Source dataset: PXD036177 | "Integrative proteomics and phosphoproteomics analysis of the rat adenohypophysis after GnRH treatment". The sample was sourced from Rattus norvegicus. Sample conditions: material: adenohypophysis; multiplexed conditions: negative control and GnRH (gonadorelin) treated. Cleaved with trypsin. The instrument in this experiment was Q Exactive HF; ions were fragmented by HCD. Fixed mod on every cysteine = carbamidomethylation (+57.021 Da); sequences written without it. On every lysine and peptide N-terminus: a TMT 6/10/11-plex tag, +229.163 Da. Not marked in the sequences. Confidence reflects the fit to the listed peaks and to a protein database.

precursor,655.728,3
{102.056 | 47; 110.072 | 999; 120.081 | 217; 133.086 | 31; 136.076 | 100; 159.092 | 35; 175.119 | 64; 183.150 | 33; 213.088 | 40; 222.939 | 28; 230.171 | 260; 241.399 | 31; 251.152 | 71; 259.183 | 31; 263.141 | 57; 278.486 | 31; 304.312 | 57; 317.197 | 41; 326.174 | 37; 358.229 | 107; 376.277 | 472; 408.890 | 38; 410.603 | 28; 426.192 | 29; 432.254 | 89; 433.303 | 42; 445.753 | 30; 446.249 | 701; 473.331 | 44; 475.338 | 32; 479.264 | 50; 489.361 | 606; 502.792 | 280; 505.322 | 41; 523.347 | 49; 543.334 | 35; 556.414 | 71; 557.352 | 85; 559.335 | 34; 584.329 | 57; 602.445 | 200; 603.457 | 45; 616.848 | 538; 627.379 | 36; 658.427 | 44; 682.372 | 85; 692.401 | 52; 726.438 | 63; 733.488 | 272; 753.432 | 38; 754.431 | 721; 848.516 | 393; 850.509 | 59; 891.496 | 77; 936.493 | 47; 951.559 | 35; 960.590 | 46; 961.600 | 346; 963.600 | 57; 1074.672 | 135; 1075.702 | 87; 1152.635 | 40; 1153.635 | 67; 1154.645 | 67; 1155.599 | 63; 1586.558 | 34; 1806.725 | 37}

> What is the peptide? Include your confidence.
#1 QPEAVHLLDMILK, 99%

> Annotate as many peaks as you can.
Imm-E	102.056
Imm-H	110.072
intact tag	230.171
internal-HL	251.152
b1	358.229
y1	376.277
b6++	446.249
internal-HLLD	479.264
y2	489.361
b7++	502.792
b8++	559.335
b3	584.329
y3	602.445
b9++	616.848
b10++	682.372
a5	726.438
y4	733.488
b5	754.431
y5	848.516
b6	891.496
y6	961.600
y7	1074.672

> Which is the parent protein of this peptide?
Nucleoporin 205 (Nup205, A0A8I5ZJ67), residues 73 to 85.

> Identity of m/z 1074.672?
The peak at m/z 1074.672 is y7: the last 7 residues (LLDMILK), charge 1+.

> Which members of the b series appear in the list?
b1, b3, b5, b6, b7, b8, b9 and b10.